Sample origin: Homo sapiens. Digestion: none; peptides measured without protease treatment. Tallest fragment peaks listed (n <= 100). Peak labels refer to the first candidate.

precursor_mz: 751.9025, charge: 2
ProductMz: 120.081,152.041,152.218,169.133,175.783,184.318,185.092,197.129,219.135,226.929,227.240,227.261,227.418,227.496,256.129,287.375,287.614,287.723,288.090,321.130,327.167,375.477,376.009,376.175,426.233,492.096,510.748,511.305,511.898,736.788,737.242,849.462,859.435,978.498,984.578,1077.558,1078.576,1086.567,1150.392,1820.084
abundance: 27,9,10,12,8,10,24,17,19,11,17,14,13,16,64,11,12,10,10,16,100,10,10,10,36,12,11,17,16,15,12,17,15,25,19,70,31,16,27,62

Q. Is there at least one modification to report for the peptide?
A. Yes: acetylation on the N-terminus.

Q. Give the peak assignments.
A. 219.135 [y2 +SL]; 849.462 [y7]; 978.498 [y8 +E]; 1077.558 [y9 +V]; 185.092 [b2 +[Acetyl]-AA]; 256.129 [b3 +A]; 327.167 [b4 +A]; 426.233 [b5 +V]; 120.081 [imm F]

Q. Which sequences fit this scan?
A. [Acetyl]-AAAAVVEFQRAQSL
Match probability: 99%

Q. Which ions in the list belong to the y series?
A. y2, y7, y8 and y9.

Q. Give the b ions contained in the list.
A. b2, b3, b4 and b5.

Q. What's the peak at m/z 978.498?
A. Identity of m/z 978.498: y8 - the last 8 residues (EFQRAQSL), charge 1+.